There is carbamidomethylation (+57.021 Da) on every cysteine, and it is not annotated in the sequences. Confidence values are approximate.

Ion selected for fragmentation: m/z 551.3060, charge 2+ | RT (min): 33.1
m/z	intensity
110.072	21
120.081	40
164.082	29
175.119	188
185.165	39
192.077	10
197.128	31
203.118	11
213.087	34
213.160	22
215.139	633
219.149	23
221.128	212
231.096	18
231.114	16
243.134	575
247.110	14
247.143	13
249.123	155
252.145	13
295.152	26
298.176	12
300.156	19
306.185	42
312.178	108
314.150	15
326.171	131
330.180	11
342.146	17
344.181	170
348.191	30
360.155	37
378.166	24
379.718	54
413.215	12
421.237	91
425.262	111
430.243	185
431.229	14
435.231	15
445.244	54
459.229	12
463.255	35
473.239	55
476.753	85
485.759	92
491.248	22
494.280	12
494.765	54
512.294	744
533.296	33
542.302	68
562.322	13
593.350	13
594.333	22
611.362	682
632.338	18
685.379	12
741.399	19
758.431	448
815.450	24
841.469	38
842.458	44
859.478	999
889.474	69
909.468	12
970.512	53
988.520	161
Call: LETFVSLHR [99%]
Modified residues: none | Explained intensity: 92% | Neutral mass: 1100.597 Da
Peak annotations:
175.119 y1
312.178 y2
425.262 y3
512.294 y4
611.362 y5
306.185 y5^2
758.431 y6
379.718 y6^2
859.478 y7
430.243 y7^2
988.520 y8
494.765 y8^2
243.134 b2
344.181 b3
491.248 b4
295.152 y2-NH3
494.280 y4-H2O
593.350 y5-H2O
594.333 y5-NH3
741.399 y6-NH3
841.469 y7-H2O
842.458 y7-NH3
421.237 y7-H2O^2
970.512 y8-H2O
485.759 y8-H2O^2
326.171 b3-H2O
473.239 b4-H2O
215.139 a2
463.255 a4
542.302 precursor-H2O^2
213.087 internal ET-H2O
219.149 internal FV-CO
221.128 internal TF-CO
231.096 internal ET
231.114 internal TF-H2O
247.143 internal FV
249.123 internal TF
330.180 internal TFV-H2O
348.191 internal TFV
360.155 internal ETF-H2O
378.166 internal ETF
110.072 imm(H)
120.081 imm(F)

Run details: Peptides were fragmented with HCD. Sample: chemically synthesised peptides.